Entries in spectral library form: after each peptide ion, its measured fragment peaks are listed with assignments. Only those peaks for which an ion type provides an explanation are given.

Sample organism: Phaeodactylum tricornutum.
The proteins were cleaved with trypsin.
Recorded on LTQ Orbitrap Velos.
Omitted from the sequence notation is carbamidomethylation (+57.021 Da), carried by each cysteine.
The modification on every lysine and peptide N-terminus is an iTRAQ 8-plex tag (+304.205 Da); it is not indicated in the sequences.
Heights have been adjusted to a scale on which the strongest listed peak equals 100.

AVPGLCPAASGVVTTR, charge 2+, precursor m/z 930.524
112.087	1	Imm-R-NH3
133.043	1	Imm-C(cam)
155.081	5	internal PG
175.119	9	y1+
197.129	1	internal VP
240.134	2	internal PAA
259.140	2	y2-NH3+
268.166	6	internal PGL
276.167	2	y2+
329.129	3	internal CPA
348.251	9	a1+
360.188	2	y3-NH3+
376.246	100	b1+
384.187	2	internal PAASG
428.196	9	internal PGLC
447.320	13	a2+
475.315	24	b2+
483.256	6	internal PAASGV
596.284	4	internal PGLCPA
632.372	3	y6+
719.404	3	y7+
790.443	3	y8+
861.480	2	y9+
902.500	2	b6+
941.509	2	y10-NH3+
958.531	17	y10+
1118.561	6	y11+
1231.651	2	y12+
1288.666	5	y13+
1367.708	3	y14-H2O+
1368.701	4	y14-NH3+
1385.720	52	y14+
1484.791	8	y15+
Match confidence: 99%